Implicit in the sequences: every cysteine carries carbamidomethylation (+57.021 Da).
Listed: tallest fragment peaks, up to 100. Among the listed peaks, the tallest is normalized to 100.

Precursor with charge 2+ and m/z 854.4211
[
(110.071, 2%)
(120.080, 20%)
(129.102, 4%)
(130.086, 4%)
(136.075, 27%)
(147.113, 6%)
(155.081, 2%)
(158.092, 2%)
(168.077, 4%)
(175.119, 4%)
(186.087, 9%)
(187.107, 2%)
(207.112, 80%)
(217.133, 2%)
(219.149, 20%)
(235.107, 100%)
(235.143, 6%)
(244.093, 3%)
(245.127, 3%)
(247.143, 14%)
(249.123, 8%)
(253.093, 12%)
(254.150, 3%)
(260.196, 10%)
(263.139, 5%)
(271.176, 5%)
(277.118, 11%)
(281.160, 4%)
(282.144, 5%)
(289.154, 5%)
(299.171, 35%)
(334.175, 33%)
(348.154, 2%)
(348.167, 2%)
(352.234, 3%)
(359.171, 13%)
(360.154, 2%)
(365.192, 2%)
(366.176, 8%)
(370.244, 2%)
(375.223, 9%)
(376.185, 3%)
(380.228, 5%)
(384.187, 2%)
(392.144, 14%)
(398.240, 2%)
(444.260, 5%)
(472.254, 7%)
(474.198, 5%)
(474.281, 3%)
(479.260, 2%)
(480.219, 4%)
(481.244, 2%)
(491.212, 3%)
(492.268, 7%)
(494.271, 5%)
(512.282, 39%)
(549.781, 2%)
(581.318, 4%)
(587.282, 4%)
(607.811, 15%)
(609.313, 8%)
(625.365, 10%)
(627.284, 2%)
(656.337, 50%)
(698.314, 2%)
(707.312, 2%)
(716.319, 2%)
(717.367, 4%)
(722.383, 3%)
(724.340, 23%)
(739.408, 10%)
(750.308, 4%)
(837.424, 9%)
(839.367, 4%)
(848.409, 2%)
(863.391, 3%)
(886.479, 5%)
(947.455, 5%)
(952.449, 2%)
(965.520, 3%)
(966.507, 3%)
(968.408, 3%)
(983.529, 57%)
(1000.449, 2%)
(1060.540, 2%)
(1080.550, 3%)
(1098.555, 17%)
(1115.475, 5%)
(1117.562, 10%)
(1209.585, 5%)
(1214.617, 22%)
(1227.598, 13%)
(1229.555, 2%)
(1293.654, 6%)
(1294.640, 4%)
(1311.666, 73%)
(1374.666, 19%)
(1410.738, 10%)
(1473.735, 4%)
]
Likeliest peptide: AYVFEDPFNIHDLK
Confidence: 0.99
Other possibilities: none
Modified residues: none | Elemental formula: C81H114N18O23 | Theoretical neutral mass: 1706.8304 Da | Mass error: -1.6 ppm | Bond coverage: 12 of 13 | Protein match: ATP-dependent 6-phosphofructokinase, liver type (PFKL, P17858) | Residues: 592-605 | Species: Homo sapiens
Labelled peaks: {"235.107": "b2", "207.112": "a2", "983.529": "y8", "512.282": "y4", "334.175": "b3", "136.075": "imm Y", "724.340": "int(PFNIHD)", "120.080": "imm F", "219.149": "int(VF-CO)", "1374.666": "y11", "1098.555": "y9", "392.144": "int(FED)", "247.143": "int(VF)", "359.171": "int(PFN)", "1227.598": "y10", "253.093": "int(HD)", "277.118": "int(FE)", "625.365": "y5", "260.196": "y2", "739.408": "y6", "375.223": "y3", "366.176": "int(IHD)", "609.313": "int(PFNIH)", "249.123": "int(FE-CO)", "472.254": "int(PFNI)", "492.268": "y8++", "147.113": "y1", "235.143": "int(YV-CO)", "494.271": "y4-H2O", "886.479": "y7", "263.139": "int(YV)", "474.198": "int(DPFN)", "1209.585": "y10-H2O", "130.086": "y1-NH3", "129.102": "y1-H2O", "480.219": "int(NIHD)", "1473.735": "y12", "376.185": "int(VFE)", "491.212": "int(VFED)", "245.127": "int(PF)", "966.507": "y8-NH3", "1080.550": "y9-H2O", "722.383": "y6-NH3", "965.520": "y8-H2O", "217.133": "int(PF-CO)", "716.319": "b12-NH3++", "365.192": "int(NIH)", "110.071": "imm H", "360.154": "int(DPF)", "549.781": "y9++", "479.260": "int(IHDL)", "481.244": "b4"}

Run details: Sampled organism(s): Homo sapiens. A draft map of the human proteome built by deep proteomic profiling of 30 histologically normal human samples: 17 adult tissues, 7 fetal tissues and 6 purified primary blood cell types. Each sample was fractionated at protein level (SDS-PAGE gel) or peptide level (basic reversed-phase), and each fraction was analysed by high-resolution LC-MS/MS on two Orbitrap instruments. For these spectra the fragmentation method was HCD.